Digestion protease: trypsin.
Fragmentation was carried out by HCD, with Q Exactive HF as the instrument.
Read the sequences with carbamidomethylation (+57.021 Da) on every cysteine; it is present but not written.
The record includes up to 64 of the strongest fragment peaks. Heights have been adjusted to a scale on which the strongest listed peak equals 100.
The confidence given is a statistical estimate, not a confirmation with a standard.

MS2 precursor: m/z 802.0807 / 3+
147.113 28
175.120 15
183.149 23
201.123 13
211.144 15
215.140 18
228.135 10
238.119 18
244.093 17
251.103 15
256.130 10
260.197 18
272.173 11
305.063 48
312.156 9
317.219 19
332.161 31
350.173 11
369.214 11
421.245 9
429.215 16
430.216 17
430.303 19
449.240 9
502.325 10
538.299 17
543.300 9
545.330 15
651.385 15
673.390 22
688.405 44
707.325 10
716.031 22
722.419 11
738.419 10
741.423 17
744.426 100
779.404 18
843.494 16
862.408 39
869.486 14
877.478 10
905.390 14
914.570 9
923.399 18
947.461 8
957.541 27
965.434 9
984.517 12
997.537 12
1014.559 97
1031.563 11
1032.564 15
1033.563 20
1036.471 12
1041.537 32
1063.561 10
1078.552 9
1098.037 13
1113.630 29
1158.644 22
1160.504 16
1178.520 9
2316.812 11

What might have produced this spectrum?
YSVVEESEPGTLVGNVAQDLGLK - 99%

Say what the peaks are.
y7: 744.43
y10: 1014.56
b3-H2O: 332.16
y11: 1113.63
y1: 147.11
y9: 957.54
y6: 673.39
y4: 430.30
y3: 317.22
b8: 923.40
y2: 260.20
internal TL: 215.14
internal PGT-H2O: 238.12
internal QD: 244.09
y15++: 741.42
b11-H2O: 1160.50
y8: 843.49
y5: 545.33
b2: 251.10
b8-H2O: 905.39
y10-NH3: 997.54
internal PGTL: 369.21
b3: 350.17
internal PGT: 256.13
b6: 707.33
b4: 449.24
a4: 421.25
b11: 1178.52

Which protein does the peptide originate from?
Protocadherin gamma-C5 (Pcdhgc5, Q91XW9), residues 33 to 55.

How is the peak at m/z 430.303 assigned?
At m/z 430.303: y4, corresponding to the last 4 residues (LGLK), charge 1+.